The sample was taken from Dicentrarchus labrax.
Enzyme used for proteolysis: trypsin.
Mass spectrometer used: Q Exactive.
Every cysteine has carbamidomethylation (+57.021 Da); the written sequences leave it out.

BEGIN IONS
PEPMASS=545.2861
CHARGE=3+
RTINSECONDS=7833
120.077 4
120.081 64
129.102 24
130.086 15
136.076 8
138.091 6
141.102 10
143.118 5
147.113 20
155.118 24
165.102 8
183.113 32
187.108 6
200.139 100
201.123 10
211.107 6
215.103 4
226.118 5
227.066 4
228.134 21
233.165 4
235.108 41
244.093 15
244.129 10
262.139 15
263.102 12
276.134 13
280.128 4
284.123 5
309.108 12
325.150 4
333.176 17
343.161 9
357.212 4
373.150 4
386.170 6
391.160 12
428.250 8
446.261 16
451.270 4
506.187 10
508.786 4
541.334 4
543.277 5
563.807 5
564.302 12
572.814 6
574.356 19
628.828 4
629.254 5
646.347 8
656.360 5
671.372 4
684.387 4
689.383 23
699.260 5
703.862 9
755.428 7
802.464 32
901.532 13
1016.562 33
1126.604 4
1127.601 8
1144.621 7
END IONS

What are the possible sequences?
NLDFQDVLDKLADK
Posterior probability: 0.99

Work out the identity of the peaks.
imm(F) (120.081) | y1-H2O (129.102) | y1-NH3 (130.086) | y1 (147.113) | int DV-CO (187.108) | a2 (200.139) | b2-NH3 (211.107) | int DV (215.103) | b2 (228.134) | int DF-CO (235.108) | int QD (244.093) | y2-H2O (244.129) | y2 (262.139) | int DF (263.102) | int FQ (276.134) | b3-H2O (325.150) | y3 (333.176) | b3 (343.161) | int LDK (357.212) | int DFQ (391.160) | y4-H2O (428.250) | y4 (446.261) | y8²⁺ (451.270) | int DFQD (506.187) | y9²⁺ (508.786) | y10-H2O²⁺ (563.807) | y10-NH3²⁺ (564.302) | y10²⁺ (572.814) | y5 (574.356) | y11²⁺ (646.347) | y6-H2O (671.372) | y6 (689.383) | y12²⁺ (703.862) | y7 (802.464) | y8 (901.532) | y9 (1016.562) | y10-H2O (1126.604) | y10-NH3 (1127.601) | y10 (1144.621)

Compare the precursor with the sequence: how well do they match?
Theoretical m/z 545.2859; mass error +0.3 ppm.